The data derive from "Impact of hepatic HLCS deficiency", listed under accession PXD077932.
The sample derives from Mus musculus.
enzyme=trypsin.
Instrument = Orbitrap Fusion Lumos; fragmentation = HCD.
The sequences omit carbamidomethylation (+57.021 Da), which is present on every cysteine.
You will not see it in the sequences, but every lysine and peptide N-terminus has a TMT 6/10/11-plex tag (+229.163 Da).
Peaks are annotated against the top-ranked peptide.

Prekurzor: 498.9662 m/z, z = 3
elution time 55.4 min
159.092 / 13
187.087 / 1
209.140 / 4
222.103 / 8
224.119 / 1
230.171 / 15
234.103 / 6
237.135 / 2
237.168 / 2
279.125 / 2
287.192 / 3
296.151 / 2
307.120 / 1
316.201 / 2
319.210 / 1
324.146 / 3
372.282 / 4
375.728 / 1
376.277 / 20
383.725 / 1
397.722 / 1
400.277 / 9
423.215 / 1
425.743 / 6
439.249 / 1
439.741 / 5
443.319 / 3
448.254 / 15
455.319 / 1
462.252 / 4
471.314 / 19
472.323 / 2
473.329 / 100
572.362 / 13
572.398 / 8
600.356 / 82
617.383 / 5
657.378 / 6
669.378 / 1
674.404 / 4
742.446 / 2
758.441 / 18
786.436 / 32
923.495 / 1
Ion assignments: y1 +K = 376.277; y2 +P = 473.329; y2²⁺ = 237.168; y3 +V = 572.398; b1 +G = 287.192; b2 +L = 400.277; b3 +A = 471.314; b4 +E = 600.356; b5 +W = 786.436; b6 +H = 923.495; b6²⁺ = 462.252; y2-H2O = 455.319; a2 = 372.282; a3 = 443.319; a4 = 572.362; a5 = 758.441; int HV-CO = 209.140; int HV = 237.135; int WH-CO = 296.151; int WH = 324.146; int WHV = 423.215; imm(W) = 159.092; tag ion = 230.171
Proposed peptide: GLAEWHVPK (prob. 0.99)
Mods: only the fixed ones
Monoisotopic mass: 1493.8760 Da
Matched intensity: 83%
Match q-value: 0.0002
Source protein: Kynurenine/alpha-aminoadipate aminotransferase, mitochondrial (Aadat, Q9WVM8)
Residues the ladder does not order: none